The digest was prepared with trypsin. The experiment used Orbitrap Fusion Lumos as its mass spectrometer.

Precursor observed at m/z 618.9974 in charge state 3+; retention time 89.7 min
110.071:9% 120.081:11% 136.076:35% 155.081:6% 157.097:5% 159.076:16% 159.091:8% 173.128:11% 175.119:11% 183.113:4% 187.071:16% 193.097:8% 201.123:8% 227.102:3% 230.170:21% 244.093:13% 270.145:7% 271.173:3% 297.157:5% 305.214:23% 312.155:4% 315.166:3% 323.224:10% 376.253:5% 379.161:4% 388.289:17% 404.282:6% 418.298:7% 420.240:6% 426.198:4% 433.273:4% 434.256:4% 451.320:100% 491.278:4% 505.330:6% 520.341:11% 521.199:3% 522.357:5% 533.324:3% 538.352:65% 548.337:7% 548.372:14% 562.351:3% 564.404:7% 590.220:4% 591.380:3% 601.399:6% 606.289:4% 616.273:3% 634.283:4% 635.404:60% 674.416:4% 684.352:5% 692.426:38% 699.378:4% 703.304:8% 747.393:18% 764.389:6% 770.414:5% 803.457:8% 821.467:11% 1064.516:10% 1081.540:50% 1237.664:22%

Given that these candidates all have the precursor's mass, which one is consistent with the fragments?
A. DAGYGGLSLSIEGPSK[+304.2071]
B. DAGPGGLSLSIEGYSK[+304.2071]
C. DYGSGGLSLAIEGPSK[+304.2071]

A (DAGYGGLSLSIEGPSK[+304.2071]). The number of matched b and y ions is 9 for A, 4 for B and 5 for C.

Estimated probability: 0.99
Marked peaks:
ion	m/z
imm(Y)	136.076
GP internal	155.081
a2	159.076
LS-28 internal	173.128
LS-18 internal	183.113
b2	187.071
LS internal	201.123
b3	244.093
cleaved tag	305.214
GGLS internal	315.166
y1	451.320
y2-18	520.341
b6	521.199
y2	538.352
a7	606.289
b7-18	616.273
b7	634.283
y3	635.404
y4-18	674.416
y4	692.426
b8-18	703.304
y5-18	803.457
y5	821.467